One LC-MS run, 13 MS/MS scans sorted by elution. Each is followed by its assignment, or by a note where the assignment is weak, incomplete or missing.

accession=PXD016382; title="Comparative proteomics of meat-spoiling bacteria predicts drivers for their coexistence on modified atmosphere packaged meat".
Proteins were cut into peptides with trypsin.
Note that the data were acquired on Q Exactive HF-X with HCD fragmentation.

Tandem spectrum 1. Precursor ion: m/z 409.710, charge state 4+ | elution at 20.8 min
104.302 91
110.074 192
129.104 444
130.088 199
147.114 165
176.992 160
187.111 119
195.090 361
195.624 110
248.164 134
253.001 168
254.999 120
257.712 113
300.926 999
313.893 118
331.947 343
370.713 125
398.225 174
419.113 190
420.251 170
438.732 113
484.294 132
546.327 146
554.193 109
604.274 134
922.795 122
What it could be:
- GHDDENKVGHGGAITK selected as M+1: good, 90%
From protein: 1,4-dihydroxy-2-naphthoate octaprenyltransferase (menA, A0A1D2KUT6) | Protein's organism: Brochothrix thermosphacta
Peak annotations: 129.104: y1-H2O, 195.090: b2, 130.088: y1-NH3, 110.074: imm. H, 420.251: y9^2, 147.114: y1, 546.327: y6, 248.164: y2, 484.294: y10^2, 370.713: y8^2, 554.193: b5

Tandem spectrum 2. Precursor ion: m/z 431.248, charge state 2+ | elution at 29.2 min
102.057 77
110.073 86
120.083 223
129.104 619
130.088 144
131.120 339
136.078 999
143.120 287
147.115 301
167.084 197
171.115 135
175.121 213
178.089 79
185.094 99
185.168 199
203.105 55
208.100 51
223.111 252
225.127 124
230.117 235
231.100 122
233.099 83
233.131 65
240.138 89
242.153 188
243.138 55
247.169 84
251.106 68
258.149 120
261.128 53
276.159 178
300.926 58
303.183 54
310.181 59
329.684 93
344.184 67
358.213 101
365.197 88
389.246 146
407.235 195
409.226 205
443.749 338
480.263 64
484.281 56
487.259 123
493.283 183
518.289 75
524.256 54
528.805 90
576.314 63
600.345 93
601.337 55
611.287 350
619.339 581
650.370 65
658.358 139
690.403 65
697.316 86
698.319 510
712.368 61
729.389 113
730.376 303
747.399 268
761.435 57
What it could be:
- IQTEIEK selected as M+1: firm, 99%
Peak annotations: 129.104: y1-H2O, 619.339: y5, 730.376: y6-NH3, 147.115: y1, 747.399: y6, 242.153: b2, 276.159: y2, 389.246: y3, 130.088: y1-NH3, 225.127: b2-NH3, 258.149: y2-H2O, 729.389: y6-H2O, 365.197: y6-H2O^2, 102.057: imm. E, 518.289: y4, 344.184: int TEI

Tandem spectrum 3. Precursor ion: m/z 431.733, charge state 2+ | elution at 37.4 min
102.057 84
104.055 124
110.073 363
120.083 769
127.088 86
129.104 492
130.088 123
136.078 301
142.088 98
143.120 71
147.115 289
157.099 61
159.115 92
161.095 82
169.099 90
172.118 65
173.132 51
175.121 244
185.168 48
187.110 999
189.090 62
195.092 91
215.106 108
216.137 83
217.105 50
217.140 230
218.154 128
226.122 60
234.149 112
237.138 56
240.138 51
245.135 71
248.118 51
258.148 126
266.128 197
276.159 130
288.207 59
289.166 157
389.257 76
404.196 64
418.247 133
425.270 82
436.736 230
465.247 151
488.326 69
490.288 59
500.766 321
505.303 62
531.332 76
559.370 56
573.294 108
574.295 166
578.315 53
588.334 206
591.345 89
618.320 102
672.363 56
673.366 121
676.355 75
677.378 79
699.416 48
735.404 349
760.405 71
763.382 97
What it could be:
- MLTIN(+0.98)NR: speculative, 30%
- something unlisted: fair, 70%
Peak annotations: 175.121: y1, 217.140: a2, 574.295: b5, 289.166: y2, 104.055: imm. M, 618.320: y5, 245.135: b2, 404.196: y3

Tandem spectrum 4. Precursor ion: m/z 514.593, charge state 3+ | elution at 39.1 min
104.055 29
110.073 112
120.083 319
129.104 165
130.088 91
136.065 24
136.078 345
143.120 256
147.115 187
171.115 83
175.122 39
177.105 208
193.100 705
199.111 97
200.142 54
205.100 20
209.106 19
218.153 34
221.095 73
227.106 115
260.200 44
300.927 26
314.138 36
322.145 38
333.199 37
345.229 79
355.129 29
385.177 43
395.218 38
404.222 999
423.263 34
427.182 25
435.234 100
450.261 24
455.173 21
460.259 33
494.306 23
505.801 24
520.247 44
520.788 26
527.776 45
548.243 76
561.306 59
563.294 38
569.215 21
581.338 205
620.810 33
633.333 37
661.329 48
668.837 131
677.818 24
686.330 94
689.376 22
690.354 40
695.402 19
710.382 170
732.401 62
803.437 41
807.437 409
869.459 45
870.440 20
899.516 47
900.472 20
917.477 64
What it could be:
- AVMDAHNLETN(+0.98)GIR: firm, 99%
Peak annotations: 143.120: a2, 110.073: imm. H, 686.330: y12^2, 171.115: b2, 345.229: y3, 917.477: y8, 561.306: y5, 527.776: y9^2, 803.437: y7, 690.354: y6, 175.122: y1, 563.294: y10^2, 620.810: y11^2, 460.259: y4, 104.055: imm. M, 677.818: y12-NH3^2

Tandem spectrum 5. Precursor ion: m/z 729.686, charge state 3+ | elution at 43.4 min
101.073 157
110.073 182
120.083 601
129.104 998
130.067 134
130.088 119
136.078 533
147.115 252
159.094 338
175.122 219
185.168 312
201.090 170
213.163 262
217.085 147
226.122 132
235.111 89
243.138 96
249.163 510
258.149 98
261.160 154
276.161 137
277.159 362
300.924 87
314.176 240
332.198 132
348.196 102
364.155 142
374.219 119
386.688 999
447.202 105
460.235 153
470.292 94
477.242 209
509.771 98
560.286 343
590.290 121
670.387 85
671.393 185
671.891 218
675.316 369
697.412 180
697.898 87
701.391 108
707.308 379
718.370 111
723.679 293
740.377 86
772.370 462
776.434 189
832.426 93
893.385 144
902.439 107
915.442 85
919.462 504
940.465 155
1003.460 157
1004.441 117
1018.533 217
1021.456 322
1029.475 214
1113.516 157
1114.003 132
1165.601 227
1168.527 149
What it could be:
- KNDSFDWQFVSNKEEANK selected as M+1: firm, 99%
Peak annotations: 129.104: y1-H2O, 120.083: imm. F, 919.462: y8, 707.308: b6, 159.094: imm. W, 1021.456: b8, 723.679: p-NH3^3, 147.115: y1, 1165.601: y10, 1018.533: y9, 1029.475: y17^2, 101.073: imm. Q, 261.160: y2, 460.235: y8^2, 1168.527: b9, 893.385: b7, 226.122: b2-NH3, 332.198: y3, 590.290: y5, 130.088: y1-NH3, 902.439: y8-NH3, 447.202: b7^2, 509.771: y9^2, 832.426: y7, 740.377: y12^2

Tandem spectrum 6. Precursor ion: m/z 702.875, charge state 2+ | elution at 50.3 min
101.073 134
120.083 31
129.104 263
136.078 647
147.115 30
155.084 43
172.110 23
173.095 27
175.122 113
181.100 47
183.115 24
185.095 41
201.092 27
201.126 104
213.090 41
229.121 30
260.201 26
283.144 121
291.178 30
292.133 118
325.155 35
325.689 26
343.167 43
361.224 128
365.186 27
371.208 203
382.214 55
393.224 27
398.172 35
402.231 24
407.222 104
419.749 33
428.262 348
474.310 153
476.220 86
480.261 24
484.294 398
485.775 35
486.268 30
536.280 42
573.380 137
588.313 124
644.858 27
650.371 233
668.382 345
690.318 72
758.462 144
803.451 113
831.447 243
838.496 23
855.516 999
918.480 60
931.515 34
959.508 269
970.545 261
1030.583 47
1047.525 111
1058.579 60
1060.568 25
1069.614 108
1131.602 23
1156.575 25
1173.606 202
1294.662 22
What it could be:
- DIKEDSEWLIR selected as M+1: good, 90%
Peak annotations: 588.313: y9^2, 175.122: y1, 803.451: y6, 1047.525: y8, 201.126: a2, 918.480: y7, 229.121: b2, 393.224: y6-H2O^2, 644.858: y10^2, 402.231: y6^2

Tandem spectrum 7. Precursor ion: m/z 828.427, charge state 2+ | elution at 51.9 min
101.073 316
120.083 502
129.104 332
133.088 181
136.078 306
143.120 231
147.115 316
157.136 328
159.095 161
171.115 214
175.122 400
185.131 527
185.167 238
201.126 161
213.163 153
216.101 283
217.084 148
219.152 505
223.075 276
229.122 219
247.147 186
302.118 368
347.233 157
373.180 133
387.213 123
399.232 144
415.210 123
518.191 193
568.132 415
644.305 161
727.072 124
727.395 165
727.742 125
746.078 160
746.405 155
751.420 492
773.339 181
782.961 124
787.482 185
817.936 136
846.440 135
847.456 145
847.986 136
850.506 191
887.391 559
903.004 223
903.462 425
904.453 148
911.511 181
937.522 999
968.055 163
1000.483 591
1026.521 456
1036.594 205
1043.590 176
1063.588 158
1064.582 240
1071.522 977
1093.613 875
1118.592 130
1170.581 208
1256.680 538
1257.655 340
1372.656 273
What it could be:
- GLIDSVALNED(-18.01)GSIDR: speculative, 30%
- GLIDSVALNEDGSID(-18.01)R: speculative, 30%
- GLIDSVALNEDGS(-18.01)IDR: speculative, 25%
- something unlisted: speculative, 15%
Peak annotations, assuming the first: 1071.522: y10, 1000.483: y9, 887.391: y8, 175.122: y1, 1372.656: y13, 143.120: a2, 171.115: b2, 1170.581: y11, 773.339: y7, 644.305: y6, 399.232: b4

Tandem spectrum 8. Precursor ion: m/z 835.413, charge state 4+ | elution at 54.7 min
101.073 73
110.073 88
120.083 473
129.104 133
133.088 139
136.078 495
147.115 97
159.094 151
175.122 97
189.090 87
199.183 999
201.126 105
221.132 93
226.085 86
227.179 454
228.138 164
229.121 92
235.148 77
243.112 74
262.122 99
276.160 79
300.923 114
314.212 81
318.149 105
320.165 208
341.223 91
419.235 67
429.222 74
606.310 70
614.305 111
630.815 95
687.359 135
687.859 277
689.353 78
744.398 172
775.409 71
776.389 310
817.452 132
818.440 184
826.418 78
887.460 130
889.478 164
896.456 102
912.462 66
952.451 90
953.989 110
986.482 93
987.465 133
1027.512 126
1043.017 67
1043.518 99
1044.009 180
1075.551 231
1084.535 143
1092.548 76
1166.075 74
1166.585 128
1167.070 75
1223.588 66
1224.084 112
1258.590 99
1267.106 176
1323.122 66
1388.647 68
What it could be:
- LLSTFNQSDYNFDEIHHTVWLSENGIEK selected as M+2: tentative, 60%
- LLSTFN(+0.98)QSDYNFDEIHHTVWLSENGIEK selected as M+1: speculative, 30%
- LLSTFNQ(+0.98)SDYNFDEIHHTVWLSENGIEK selected as M+1: speculative, 5%
From protein: Protein translocase subunit SecA (secA, A0A2X0Q177) | Protein's organism: Brochothrix thermosphacta
Peak annotations, assuming the first: 199.183: a2, 136.078: imm. Y, 120.083: imm. F, 227.179: b2, 776.389: y7, 1075.551: y9, 1267.106: y21^2, 889.478: y8, 159.094: imm. W, 1084.535: y18^2, 129.104: y1-H2O, 887.460: y15-H2O^2, 1166.585: y19^2+i, 1027.512: y17^2, 1224.084: y20^2+i, 953.989: y16^2, 201.126: int LS, 262.122: int FN, 1258.590: y21-NH3^2, 147.115: y1, 110.073: imm. H, 189.090: int ST, 314.212: b3, 276.160: y2, 689.353: y6, 1166.075: y19^2, 243.112: int NQ, 101.073: imm. Q, 775.409: y13^2, 1223.588: y20^2

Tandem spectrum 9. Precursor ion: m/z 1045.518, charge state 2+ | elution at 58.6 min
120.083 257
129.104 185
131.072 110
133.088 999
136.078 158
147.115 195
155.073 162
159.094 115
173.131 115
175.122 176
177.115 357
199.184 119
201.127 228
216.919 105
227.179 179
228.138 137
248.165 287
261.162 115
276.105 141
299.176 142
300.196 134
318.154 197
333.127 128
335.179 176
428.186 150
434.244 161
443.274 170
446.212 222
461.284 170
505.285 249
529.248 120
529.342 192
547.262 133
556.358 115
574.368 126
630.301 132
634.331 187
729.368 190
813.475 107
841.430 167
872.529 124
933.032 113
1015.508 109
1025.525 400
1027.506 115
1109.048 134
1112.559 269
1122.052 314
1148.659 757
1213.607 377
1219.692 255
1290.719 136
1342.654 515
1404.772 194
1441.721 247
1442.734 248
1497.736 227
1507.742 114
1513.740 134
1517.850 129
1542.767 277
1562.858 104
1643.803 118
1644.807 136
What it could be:
- LGM(+15.99)QTTVETSPFFEAWTK selected as M+1: firm, 99%
Peak annotations: 1342.654: y11, 1025.525: y8, 1213.607: y10, 248.165: y2, 1542.767: y13, 1112.559: y9, 120.083: imm. F, 505.285: y4, 1442.734: y12+i, 1441.721: y12, 446.212: b4, 318.154: b3, 147.115: y1, 729.368: b7-H2O, 634.331: y5, 129.104: y1-H2O, 434.244: y3, 1644.807: y14+i, 547.262: b5, 630.301: b6-H2O, 333.127: int GM(+15.99)Q, 529.248: b5-H2O, 1643.803: y14, 159.094: imm. W

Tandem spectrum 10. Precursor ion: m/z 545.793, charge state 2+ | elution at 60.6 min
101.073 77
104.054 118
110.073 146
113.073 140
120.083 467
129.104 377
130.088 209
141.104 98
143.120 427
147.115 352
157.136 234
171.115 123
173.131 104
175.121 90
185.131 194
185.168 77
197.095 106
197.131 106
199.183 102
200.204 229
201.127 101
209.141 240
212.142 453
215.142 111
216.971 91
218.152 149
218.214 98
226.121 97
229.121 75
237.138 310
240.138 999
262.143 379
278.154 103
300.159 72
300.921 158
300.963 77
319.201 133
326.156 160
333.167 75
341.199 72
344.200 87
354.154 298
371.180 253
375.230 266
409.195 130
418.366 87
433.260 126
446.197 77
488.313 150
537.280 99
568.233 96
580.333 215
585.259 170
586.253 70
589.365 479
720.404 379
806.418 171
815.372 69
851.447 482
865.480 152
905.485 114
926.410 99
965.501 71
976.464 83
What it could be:
- (+26.02)-VNMMTLLDK: good, 85%
- something unlisted: speculative, 15%
From protein: Fructose-specific PTS enzymes: IIB component (levE, A0A2X0QLZ7) | Protein's organism: Brochothrix thermosphacta
Peak annotations: 240.138: b2, 851.447: y7, 589.365: y5, 212.142: a2, 262.143: y2, 720.404: y6, 129.104: y1-H2O, 147.115: y1, 354.154: b3-NH3, 375.230: y3, 371.180: b3, 130.088: y1-NH3, 585.259: b5-H2O, 488.313: y4, 104.054: imm. M, 215.142: int TL, 197.131: int TL-H2O, 201.127: int LD-CO, 537.280: p-NH3^2, 229.121: int LD, 965.501: y8, 586.253: b5-NH3

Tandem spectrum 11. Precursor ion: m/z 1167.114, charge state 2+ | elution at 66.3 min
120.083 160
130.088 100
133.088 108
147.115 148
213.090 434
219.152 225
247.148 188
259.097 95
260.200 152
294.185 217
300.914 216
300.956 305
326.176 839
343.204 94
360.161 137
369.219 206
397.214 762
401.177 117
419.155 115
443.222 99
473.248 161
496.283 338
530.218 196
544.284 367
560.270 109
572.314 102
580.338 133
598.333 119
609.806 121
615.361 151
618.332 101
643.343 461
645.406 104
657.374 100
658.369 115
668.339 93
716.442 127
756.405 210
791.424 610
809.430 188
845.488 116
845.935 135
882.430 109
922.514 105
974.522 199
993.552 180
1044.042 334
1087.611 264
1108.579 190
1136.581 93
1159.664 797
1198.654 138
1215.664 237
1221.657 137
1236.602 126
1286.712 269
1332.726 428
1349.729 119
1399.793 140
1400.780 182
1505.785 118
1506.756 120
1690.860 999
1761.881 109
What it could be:
- VFPDLAPEDQIDALW(+15.99)EAIFK: fair, 70%
- something unlisted: speculative, 30%
Peak annotations: 1690.860: y14, 326.176: int PDL, 397.214: int PDLA, 791.424: y6-H2O, 643.343: b6, 1332.726: y11-NH3, 1044.042: y18^2, 219.152: a2, 294.185: y2, 1108.579: y9, 247.148: b2, 809.430: y6, 993.552: y8, 473.248: int FPDL, 120.083: imm. F, 615.361: a6, 147.115: y1, 360.161: int FPD, 1221.657: y10, 845.935: y14^2, 1506.756: b14-H2O, 1349.729: y11, 1761.881: y15, 922.514: y7, 572.314: b5, 130.088: y1-NH3

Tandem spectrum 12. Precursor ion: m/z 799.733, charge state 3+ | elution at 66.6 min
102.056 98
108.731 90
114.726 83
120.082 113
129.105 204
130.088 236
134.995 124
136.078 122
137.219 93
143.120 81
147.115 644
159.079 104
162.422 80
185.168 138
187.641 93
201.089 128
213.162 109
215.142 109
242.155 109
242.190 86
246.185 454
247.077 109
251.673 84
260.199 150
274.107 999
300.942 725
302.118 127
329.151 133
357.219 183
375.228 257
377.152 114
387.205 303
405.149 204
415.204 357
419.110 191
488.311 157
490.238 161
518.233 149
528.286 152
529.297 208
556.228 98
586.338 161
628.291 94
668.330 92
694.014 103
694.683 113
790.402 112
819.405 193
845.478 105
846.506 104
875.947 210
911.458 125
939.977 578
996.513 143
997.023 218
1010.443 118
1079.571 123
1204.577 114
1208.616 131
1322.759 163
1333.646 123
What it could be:
- TGDMLGALSNDIEHLQDYYLK selected as M+1: firm, 99%
Peak annotations: 274.107: b3, 147.115: y1, 939.977: y16^2, 130.088: y1-NH3, 997.023: y17^2+i, 875.947: y14^2, 129.105: y1-H2O, 405.149: b4, 819.405: y13^2, 586.338: y4, 490.238: a5, 260.199: y2, 518.233: b5, 996.513: y17^2, 1208.616: y9, 911.458: y15^2, 1079.571: y8, 136.078: imm. Y, 377.152: a4, 242.155: int LGA, 159.079: b2, 102.056: imm. E, 628.291: b7-H2O, 242.190: y2-H2O

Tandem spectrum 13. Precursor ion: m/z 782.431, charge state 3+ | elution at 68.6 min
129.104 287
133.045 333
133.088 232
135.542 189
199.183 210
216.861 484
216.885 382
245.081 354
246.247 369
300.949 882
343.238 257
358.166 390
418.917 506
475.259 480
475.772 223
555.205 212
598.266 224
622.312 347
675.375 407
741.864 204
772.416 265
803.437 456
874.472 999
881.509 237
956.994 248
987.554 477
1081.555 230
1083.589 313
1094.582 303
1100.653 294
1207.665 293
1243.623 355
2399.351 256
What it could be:
- KLTPLAQEMAC(+57.02)ILAQSIGAAEK selected as M+2: good, 90%
Peak annotations: 874.472: y9, 475.259: y5, 987.554: y10, 803.437: y8, 675.375: y7, 1243.623: b11, 622.312: b11^2, 133.045: imm. C(cam), 1083.589: b10, 1100.653: y11, 129.104: y1-H2O, 343.238: b3, 881.509: b8